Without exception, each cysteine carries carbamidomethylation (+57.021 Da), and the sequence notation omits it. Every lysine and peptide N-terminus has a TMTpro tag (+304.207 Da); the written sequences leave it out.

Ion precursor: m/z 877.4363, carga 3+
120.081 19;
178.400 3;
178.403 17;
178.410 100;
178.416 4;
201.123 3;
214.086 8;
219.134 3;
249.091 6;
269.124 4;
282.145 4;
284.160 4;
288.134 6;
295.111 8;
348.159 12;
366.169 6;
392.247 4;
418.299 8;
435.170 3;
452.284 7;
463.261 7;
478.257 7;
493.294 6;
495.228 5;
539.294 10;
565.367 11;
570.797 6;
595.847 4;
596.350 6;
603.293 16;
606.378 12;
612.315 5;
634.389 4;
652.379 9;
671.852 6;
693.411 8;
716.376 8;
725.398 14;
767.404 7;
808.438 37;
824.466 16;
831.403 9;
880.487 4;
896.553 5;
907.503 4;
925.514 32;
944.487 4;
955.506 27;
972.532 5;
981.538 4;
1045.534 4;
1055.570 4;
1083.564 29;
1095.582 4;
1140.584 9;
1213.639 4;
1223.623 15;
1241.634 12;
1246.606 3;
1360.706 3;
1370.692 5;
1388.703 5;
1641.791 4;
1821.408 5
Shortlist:
1. FICVTPTTCSNTIDLPM[+15.9949]SPR (prob. 99%)
Modified residues: oxidation on M17 | Calculated mass: 2629.2875 Da | Mass error: -0.2 ppm | Bonds covered: 11 of 19 | Protein match: Signal transducer and activator of transcription 3 (STAT3, P40763) | Protein positions: 710-729 | Organism: Homo sapiens | Precursor neutral mass: 2629.287 Da
Ions assigned:
925.514  b5
120.081  F immonium
603.293  y5
824.466  b4
725.398  b3
565.367  b2
539.294  y5-CH4SO
652.379  y6-CH4SO
831.403  y7
716.376  y6
452.284  b1
767.404  y7-CH4SO
1045.534  y9
944.487  y8
1095.582  y10-CH4SO
1641.791  y15-CH4SO
907.503  b5-H2O
981.538  y9-CH4SO
880.487  y8-CH4SO
1246.606  y11

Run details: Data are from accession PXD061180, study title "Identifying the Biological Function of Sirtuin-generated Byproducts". The sample was obtained from Homo sapiens. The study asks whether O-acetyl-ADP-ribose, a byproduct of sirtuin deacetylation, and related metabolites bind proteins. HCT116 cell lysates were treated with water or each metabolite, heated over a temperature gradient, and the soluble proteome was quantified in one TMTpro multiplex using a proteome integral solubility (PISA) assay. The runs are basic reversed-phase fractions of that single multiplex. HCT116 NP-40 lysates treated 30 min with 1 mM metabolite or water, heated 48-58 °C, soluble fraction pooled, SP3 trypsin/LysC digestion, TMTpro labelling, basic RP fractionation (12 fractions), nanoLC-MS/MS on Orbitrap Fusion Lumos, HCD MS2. enzyme=trypsin. These are HCD spectra acquired on Orbitrap Fusion Lumos.